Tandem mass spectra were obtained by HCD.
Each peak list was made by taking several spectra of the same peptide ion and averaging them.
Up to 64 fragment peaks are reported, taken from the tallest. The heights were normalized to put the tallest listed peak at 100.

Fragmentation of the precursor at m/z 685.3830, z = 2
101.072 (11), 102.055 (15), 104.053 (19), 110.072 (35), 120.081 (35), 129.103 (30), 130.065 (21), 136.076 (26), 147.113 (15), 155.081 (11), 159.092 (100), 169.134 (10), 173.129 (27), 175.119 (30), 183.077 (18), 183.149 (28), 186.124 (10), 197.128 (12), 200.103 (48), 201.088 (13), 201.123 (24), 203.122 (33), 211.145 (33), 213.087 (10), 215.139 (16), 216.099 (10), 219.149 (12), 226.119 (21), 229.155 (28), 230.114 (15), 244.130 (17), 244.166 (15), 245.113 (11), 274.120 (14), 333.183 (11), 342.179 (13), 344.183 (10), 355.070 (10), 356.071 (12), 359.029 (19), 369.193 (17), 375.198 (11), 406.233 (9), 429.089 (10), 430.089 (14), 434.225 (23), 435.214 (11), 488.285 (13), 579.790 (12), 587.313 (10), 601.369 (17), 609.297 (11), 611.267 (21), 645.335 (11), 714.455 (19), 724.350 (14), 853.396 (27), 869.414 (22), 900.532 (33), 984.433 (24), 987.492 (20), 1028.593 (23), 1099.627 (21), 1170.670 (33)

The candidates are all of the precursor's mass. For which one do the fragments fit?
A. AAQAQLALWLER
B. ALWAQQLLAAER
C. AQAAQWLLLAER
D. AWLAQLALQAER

C fits best.

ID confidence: near certain, 99%
Annotation: 175.119 [y_1], 375.198 [y_3], 488.285 [y_4], 601.369 [y_5], 714.455 [y_6], 900.532 [y_7], 1028.593 [y_8], 1099.627 [y_9], 1170.670 [y_10], 200.103 [b_2], 342.179 [b_4], 183.077 [b_2-NH3], 101.072 [imm Q], 102.055 [imm E], 159.092 [imm W]